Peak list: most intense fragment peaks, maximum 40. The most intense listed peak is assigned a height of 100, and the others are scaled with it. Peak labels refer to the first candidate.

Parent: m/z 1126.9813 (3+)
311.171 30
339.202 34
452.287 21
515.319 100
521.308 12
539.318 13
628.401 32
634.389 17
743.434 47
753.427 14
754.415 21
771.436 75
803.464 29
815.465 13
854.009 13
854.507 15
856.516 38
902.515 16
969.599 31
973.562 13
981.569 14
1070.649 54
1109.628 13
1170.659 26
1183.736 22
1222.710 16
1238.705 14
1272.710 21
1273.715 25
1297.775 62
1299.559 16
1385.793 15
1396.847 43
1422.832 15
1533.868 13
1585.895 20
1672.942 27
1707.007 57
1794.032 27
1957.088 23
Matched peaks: 311.171 internal-PNV | 339.202 internal-PIQ | 452.287 internal-IPIQ | 515.319 y5 | 539.318 internal-PIQLS | 628.401 y6 | 743.434 y7 | 753.427 b7-H2O | 754.415 b7-NH3 | 771.436 b7 | 854.009 y16++ | 854.507 y16++ isotope | 856.516 y8 | 969.599 y9 | 981.569 b9 | 1070.649 y10 | 1109.628 b10 | 1183.736 y11 | 1222.710 b11 | 1297.775 y12 | 1396.847 y13 | 1422.832 b13 | 1585.895 b14 | 1672.942 b15 | 1707.007 y16 | 1794.032 y17 | 1957.088 y18
Suggested sequence: SKQISNIPIQLSIYSPNVVNLTLIDLPGLTK
ID confidence: very high
Theoretical neutral mass: 3377.9174 Da
Precursor mass error: +1.4 ppm
Intensity explained: 79%
Protein's organism: Arabidopsis thaliana
Measured neutral mass: 3377.922 Da

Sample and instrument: Sample: Arabidopsis thaliana. The sample: material: seedlings; time: 8 days growth, 6 h biotin labelling; medium: liquid medium; extract: streptavidin-purified biotinylated proteins, on-bead trypsin digest. Enzymatic digestion was performed using trypsin. Instrument | Q Exactive Plus.